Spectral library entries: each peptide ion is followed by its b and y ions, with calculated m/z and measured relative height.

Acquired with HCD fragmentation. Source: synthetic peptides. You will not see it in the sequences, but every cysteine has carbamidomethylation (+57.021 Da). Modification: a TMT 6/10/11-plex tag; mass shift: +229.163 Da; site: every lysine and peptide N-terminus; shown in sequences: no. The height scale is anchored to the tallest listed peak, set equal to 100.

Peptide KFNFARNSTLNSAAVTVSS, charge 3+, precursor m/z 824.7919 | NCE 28
991.055 | 100.00 b14++
1040.589 | 66.67 b15++
1091.113 | 38.89 b16++
193.082 | 33.33 y2
955.536 | 30.56 b13++
876.501 | 11.11 b11++
920.018 | 11.11 b12++
1140.647 | 11.11 b17++
292.150 | 8.33 y3
393.198 | 5.56 y4
492.266 | 2.78 y5

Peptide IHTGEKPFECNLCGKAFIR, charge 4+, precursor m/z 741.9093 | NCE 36
175.119 | 100.00 y1
562.845 | 83.35 b6++
874.794 | 83.35 y18+++
343.254 | 66.65 b1
920.974 | 66.65 y13++
733.404 | 50.00 y14+++
829.442 | 50.00 b10++
930.839 | 50.00 b18+++
734.392 | 33.33 y10++
749.427 | 33.33 b9++
767.425 | 33.33 b5
886.464 | 33.33 b11++
480.313 | 16.66 b2
795.425 | 16.66 y16+++
829.108 | 16.66 y17+++
872.447 | 16.66 y12++
1080.619 | 16.66 y7

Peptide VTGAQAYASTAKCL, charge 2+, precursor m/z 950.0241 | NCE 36
329.239 | 100.00 b1
686.403 | 70.02 b5
757.441 | 54.98 b6
558.345 | 52.00 b4
430.286 | 42.99 b2
487.308 | 42.99 b3
908.507 | 41.99 y6
649.390 | 39.99 y3
920.504 | 35.01 b7
979.544 | 35.01 y7
720.428 | 31.01 y4
991.541 | 27.00 b8
804.461 | 26.00 b12++
1142.608 | 25.00 y8
1213.645 | 25.00 y9
821.475 | 24.00 y5
1570.810 | 18.01 y13
884.477 | 14.00 b13++
1078.573 | 12.00 b9
1341.703 | 11.00 y10
1469.762 | 11.00 y12
1179.621 | 8.00 b10
1250.658 | 7.00 b11
1412.740 | 5.00 y11
292.133 | 4.00 y2

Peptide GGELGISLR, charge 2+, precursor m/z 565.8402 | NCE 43
175.119 | 100.00 y1
643.361 | 66.02 b5
473.256 | 41.99 b3
586.340 | 17.00 b4
658.425 | 13.00 y6
756.445 | 13.00 b6
288.203 | 11.00 y2
843.477 | 10.00 b7
287.192 | 8.00 b1
344.213 | 8.00 b2
375.235 | 7.00 y3
545.341 | 7.00 y5
844.489 | 6.00 y8
488.319 | 2.00 y4
787.467 | 1.00 y7

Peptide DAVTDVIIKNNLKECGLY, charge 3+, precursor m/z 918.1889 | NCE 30
731.377 | 100.00 b5
1011.595 | 100.00 y13++

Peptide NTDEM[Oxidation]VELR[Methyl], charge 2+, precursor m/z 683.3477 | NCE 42
302.219 | 100.00 y2
189.135 | 87.99 y1
560.288 | 52.00 b3
689.330 | 37.01 b4
344.213 | 26.00 b1
445.261 | 10.00 b2
530.330 | 8.00 y4
836.366 | 7.00 b5
431.261 | 5.00 y3
935.434 | 2.00 b6
1064.477 | 1.00 b7

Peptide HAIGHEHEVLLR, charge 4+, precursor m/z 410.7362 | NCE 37
367.229 | 100.00 b1
438.266 | 64.99 b2
175.119 | 47.00 y1
500.355 | 37.99 y4
629.398 | 36.01 y5
766.457 | 36.01 y6
401.287 | 35.01 y3
184.118 | 27.00 b1++
608.372 | 26.00 b4
895.500 | 25.00 y7
288.203 | 18.99 y2
551.350 | 16.00 b3
437.740 | 14.00 b6++
373.219 | 12.00 b5++
506.270 | 11.00 b7++
545.294 | 11.00 y9++
874.473 | 11.00 b6
516.783 | 7.00 y8++
219.637 | 6.00 b2++
383.732 | 6.00 y6++
570.791 | 6.00 b8++
745.431 | 6.00 b5
337.849 | 3.00 b7+++
304.690 | 1.00 b4++
380.863 | 1.00 b8+++
448.253 | 1.00 y7++
601.836 | 1.00 y10++
1089.580 | 1.00 y9

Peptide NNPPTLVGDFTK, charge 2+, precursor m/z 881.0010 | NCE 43
458.256 | 100.00 b2
344.213 | 96.00 b1
376.276 | 49.00 y1
624.392 | 48.00 y3
796.440 | 43.99 y5
555.309 | 21.00 b3
477.323 | 20.00 y2
895.509 | 17.00 y6
1303.746 | 14.00 y10
739.419 | 11.00 y4
753.409 | 11.00 b5
1206.693 | 9.00 y9
866.493 | 8.00 b6
1008.593 | 7.00 y7
652.377 | 6.00 y10++
1109.640 | 6.00 y8

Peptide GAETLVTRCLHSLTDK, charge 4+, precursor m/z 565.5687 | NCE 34
592.350 | 100.00 y3
518.947 | 72.17 b12+++
665.871 | 56.98 b10++
489.936 | 49.37 b11+++
491.303 | 41.77 y2
376.276 | 37.96 y1
734.401 | 27.86 b11++
705.434 | 20.25 y4
792.466 | 18.98 y5
588.319 | 15.19 b4
609.329 | 15.19 b9++
701.403 | 13.93 b5
556.642 | 10.13 b13+++
487.271 | 8.86 b3
628.666 | 7.59 b15+++
777.917 | 7.59 b12++
590.324 | 6.33 b14+++
730.398 | 6.33 y10++
465.266 | 5.06 y6++
779.932 | 5.06 y11++
296.679 | 3.80 y3++
529.314 | 3.80 b8++
520.291 | 2.53 y11+++
591.668 | 2.53 y13+++
358.229 | 1.27 b2
557.985 | 1.27 y12+++
800.472 | 1.27 b6
834.459 | 1.27 b13++

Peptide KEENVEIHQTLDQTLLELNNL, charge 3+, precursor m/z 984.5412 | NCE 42
594.337 | 100.00 b6++
650.879 | 60.01 b7++
719.409 | 32.01 b8++
1187.667 | 24.00 b6
480.282 | 18.01 b4++
783.438 | 15.00 b9++
529.816 | 13.00 b5++
1300.751 | 13.00 b7
948.017 | 11.00 b12++
587.428 | 9.00 b1
959.556 | 9.00 b4
833.962 | 6.00 b10++
1058.625 | 6.00 b5
246.145 | 5.00 y2
423.260 | 5.00 b3++
845.513 | 4.00 b3
358.739 | 3.00 b2++
716.471 | 3.00 b2
1012.047 | 3.00 b13++
132.102 | 2.00 y1
360.188 | 2.00 y3
890.504 | 2.00 b11++
1437.810 | 2.00 b8
294.218 | 1.00 b1++

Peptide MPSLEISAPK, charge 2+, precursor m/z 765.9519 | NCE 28
361.211 | 100.00 b1
473.328 | 64.01 y2
1170.693 | 38.99 y9
631.398 | 24.00 y4
787.422 | 18.01 b5
744.482 | 17.00 y5
585.850 | 14.00 y9++
1058.575 | 13.00 b8
544.366 | 11.00 y3
900.506 | 11.00 b6
658.380 | 7.00 b4
873.524 | 7.00 y6
987.538 | 7.00 b7
376.276 | 4.00 y1
458.263 | 3.00 b2
545.295 | 3.00 b3
986.608 | 2.00 y7

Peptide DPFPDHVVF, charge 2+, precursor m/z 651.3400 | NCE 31
469.732 | 100.00 b6++
801.398 | 54.98 b5
519.266 | 26.00 b7++
589.318 | 18.01 b3
345.197 | 15.00 b1
938.457 | 8.00 b6
568.801 | 7.00 b8++
265.155 | 1.00 y2
442.250 | 1.00 b2
957.483 | 1.00 y8